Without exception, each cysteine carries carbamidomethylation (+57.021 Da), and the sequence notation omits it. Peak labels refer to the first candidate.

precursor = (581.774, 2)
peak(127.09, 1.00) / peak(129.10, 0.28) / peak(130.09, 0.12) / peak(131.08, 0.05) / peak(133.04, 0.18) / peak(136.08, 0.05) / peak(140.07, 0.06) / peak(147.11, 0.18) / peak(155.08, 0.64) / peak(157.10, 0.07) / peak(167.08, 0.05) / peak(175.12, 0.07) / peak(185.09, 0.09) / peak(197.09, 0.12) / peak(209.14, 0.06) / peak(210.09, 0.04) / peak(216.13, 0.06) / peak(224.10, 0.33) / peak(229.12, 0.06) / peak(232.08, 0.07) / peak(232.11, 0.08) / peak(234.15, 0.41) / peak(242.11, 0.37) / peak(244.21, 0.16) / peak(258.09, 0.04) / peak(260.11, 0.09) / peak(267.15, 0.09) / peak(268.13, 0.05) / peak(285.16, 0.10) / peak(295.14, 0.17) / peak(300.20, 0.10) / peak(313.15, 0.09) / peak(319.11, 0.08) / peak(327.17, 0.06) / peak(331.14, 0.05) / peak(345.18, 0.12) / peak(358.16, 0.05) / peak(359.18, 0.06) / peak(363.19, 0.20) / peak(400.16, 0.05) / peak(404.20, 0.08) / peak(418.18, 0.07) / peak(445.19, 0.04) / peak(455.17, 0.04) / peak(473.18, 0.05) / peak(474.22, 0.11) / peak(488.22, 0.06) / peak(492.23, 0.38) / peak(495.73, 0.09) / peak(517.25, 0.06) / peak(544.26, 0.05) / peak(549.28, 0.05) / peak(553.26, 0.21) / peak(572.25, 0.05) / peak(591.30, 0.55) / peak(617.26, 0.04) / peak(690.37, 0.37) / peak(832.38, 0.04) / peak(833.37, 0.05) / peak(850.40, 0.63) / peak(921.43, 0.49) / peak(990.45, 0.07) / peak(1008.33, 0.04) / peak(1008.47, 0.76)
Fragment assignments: 127.09 -> a2; 129.10 -> y1-H2O; 130.09 -> y1-NH3; 133.04 -> Imm-C(cam); 147.11 -> y1; 155.08 -> b2; 157.10 -> int(PS-CO); 167.08 -> int(PS-H2O); 185.09 -> int(PS); 216.13 -> y2-H2O; 224.10 -> b3-H2O; 229.12 -> int(VE); 232.08 -> int(AC); 232.11 -> int(CV-CO); 234.15 -> y2; 242.11 -> b3; 260.11 -> int(CV); 285.16 -> a4; 295.14 -> b4-H2O; 313.15 -> b4; 319.11 -> int(SAC); 331.14 -> int(ACV); 345.18 -> y3-H2O; 358.16 -> int(VEE); 359.18 -> int(CVV); 363.19 -> y3; 418.18 -> int(SACV); 445.19 -> a5; 455.17 -> b5-H2O; 473.18 -> b5; 474.22 -> y4-H2O; 488.22 -> int(CVVE); 492.23 -> y4; 495.73 -> y9-H2O(2+); 544.26 -> y10-H2O(2+); 553.26 -> y10(2+); 572.25 -> b6; 591.30 -> y5; 690.37 -> y6; 832.38 -> y7-H2O; 833.37 -> y7-NH3; 850.40 -> y7; 921.43 -> y8; 990.45 -> y9-H2O; 1008.47 -> y9
Proposed peptides: {"GPSACVVEESK": "secure"}
Modified residues: only the fixed ones
Formula: C47H79N13O19S
Calculated monoisotopic mass: 1161.5336 Da
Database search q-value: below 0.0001
Source protein: Uncharacterized protein (EHI_069560, C4LWP4)
Protein positions: 134-144
Observed mass: 1161.533 Da
Order not fixed by the main ion series: none

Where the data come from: The sample was sourced from Entamoeba histolytica HM-1:IMSS. The study asks which proteins bind the Rho small GTPase EhRacM, a negative regulator of macropinocytosis in Entamoeba histolytica. HA-tagged EhRacM and an empty HA vector (mock) were expressed in trophozoites, crosslinked, and immunoprecipitated with anti-HA. Three independent co-IP pairs were analysed by shotgun proteomics. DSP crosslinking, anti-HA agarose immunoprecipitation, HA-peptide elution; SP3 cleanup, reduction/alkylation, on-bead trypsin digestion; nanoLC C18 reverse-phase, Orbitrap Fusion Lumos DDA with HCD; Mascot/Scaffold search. Digestion was done with trypsin. These spectra were measured on Orbitrap Fusion Lumos.